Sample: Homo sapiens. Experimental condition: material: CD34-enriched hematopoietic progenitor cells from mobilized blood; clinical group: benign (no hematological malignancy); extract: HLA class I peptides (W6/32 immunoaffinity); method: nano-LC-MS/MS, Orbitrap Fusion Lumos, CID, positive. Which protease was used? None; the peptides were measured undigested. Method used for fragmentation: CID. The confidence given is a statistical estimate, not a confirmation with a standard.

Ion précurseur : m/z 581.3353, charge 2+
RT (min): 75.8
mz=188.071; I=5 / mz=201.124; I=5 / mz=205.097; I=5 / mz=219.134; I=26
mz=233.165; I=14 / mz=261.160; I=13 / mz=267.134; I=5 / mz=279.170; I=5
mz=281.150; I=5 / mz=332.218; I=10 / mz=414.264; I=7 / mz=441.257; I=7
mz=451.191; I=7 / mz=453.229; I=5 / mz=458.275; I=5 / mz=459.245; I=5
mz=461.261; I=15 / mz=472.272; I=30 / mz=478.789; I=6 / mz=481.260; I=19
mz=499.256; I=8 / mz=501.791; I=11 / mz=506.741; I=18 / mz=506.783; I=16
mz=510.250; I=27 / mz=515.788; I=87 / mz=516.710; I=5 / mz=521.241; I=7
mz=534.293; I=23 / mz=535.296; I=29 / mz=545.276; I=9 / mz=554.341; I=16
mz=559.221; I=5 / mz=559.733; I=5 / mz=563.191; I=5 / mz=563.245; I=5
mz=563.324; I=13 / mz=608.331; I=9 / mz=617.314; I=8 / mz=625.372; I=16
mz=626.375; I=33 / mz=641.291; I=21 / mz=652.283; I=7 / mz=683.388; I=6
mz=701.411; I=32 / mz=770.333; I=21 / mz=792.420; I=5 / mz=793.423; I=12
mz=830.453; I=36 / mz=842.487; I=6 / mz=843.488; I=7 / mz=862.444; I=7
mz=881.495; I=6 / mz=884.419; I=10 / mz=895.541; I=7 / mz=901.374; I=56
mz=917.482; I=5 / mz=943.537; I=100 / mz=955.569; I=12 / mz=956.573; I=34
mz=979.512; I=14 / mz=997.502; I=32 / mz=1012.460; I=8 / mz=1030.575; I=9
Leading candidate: GRVQLFEISL (0.99)
Mods: none
Chemical formula: C53H88N14O15
Error: +0.6 ppm
Explained intensity: 39%
Source protein: Arrestin domain-containing protein 1 (ARRDC1, Q8N5I2)
Organism: Homo sapiens
Stretches of unproven order: G1-Q4
Assignments: 219.134: y2, 332.218: y3, 461.261: y4, 608.331: y5, 441.257: b4, 554.341: b5, 701.411: b6, 830.453: b7, 943.537: b8, 472.272: b8++, 1030.575: b9, 515.788: b9++, 201.124: y2-H2O, 506.783: b9-H2O++